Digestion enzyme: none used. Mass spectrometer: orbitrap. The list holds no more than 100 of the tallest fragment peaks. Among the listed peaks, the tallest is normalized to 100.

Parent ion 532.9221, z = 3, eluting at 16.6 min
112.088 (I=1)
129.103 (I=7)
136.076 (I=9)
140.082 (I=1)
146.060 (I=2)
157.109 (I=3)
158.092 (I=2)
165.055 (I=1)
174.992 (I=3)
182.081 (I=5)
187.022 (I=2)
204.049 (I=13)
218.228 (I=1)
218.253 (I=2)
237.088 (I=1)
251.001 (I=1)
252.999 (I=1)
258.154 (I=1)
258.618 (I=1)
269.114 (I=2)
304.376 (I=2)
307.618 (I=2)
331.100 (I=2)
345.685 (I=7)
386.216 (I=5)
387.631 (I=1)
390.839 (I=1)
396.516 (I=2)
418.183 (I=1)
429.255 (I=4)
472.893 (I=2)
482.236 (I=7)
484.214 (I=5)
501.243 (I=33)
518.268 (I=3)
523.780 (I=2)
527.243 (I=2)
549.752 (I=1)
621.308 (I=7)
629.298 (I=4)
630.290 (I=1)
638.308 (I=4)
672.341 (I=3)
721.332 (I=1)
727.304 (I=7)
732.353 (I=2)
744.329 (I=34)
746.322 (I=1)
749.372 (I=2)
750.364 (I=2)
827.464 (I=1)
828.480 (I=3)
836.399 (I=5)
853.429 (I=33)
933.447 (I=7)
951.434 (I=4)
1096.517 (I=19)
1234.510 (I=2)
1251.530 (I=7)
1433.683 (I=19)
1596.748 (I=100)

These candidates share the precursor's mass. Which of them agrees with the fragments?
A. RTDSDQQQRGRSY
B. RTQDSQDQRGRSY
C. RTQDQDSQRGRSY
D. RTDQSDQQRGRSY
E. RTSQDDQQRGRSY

The answer is RTQDQDSQRGRSY, option C. Matched b and y ions stand at 4 for A, 7 for B, 10 for C, 6 for D and 4 for E.

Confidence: 99%
Peak annotations:
y1	182.081
y2	269.114
y4	482.236
y7	853.429
y9	1096.517
b2	258.154
b3	386.216
b4	501.243
b5	629.298
b6	744.329
y5-NH3	621.308
y6-NH3	749.372
y7-NH3	836.399
y8-NH3	951.434
b4-NH3	484.214
b6-NH3	727.304
b9-NH3²⁺	549.752
precursor-NH3³⁺	527.243
precursor	1596.748
Imm-R-NH3	112.088
Imm-Y	136.076